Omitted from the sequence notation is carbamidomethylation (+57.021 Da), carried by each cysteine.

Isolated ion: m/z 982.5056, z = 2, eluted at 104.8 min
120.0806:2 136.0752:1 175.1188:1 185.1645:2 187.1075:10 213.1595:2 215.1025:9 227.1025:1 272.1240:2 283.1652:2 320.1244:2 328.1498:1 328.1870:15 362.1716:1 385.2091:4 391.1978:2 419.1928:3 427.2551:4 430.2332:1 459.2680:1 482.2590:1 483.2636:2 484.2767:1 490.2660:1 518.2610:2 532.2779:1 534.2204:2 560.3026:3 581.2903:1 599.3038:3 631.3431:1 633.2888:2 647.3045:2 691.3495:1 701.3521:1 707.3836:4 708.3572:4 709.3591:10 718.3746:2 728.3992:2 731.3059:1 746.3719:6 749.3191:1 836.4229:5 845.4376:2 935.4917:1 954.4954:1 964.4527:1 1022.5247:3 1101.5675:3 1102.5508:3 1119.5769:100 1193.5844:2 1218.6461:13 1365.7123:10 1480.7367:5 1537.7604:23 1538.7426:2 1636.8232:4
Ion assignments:
- 1119.5769: y10
- 1537.7604: y14
- 328.1870: b3
- 1218.6461: y11
- 1365.7123: y12
- 187.1075: a2
- 215.1025: b2
- 746.3719: b7
- 1480.7367: y13
- 836.4229: y7
- 707.3836: y6
- 427.2551: b4
- 385.2091: internal LVGD
- 1636.8232: y15
- 419.1928: internal VGDF
- 1022.5247: y9
- 1102.5508: y10-NH3
- 599.3038: b6
- 1101.5675: y10-H2O
- 185.1645: internal VL-CO
- 272.1240: internal VGD
- 120.0806: immonium F
- 718.3746: a7
- 845.4376: b8
- 213.1595: internal VL
- 320.1244: internal GDF
- 175.1188: y1
- 935.4917: y8
- 581.2903: b6-H2O
- 459.2680: y4
- 362.1716: internal DFV
- 484.2767: b5
Likeliest peptide: DVLVGDFVPSVEFTGNIR
Conf.: 99%
Lower-ranked matches: none in contention
Mods: none
Elemental formula: C89H138N22O28
Calculated mass: 1963.0051 Da
Mass error: -4.3 ppm
Intensity explained: 83%
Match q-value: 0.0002
Source protein: Uncharacterized protein (KIW84_057316, A0A9D5ANP0)
Residues: 121-138
Taxon: Pisum sativum
Neutral mass: 1962.997 Da

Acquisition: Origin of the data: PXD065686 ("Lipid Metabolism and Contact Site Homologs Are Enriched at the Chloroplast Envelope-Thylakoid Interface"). The material is from Lathyrus oleraceus. Sample conditions: material: chloroplast membrane fraction; extract: sucrose gradient membrane fraction, in-gel tryptic digest. Proteolytic enzyme: trypsin. The instrument was Orbitrap Eclipse.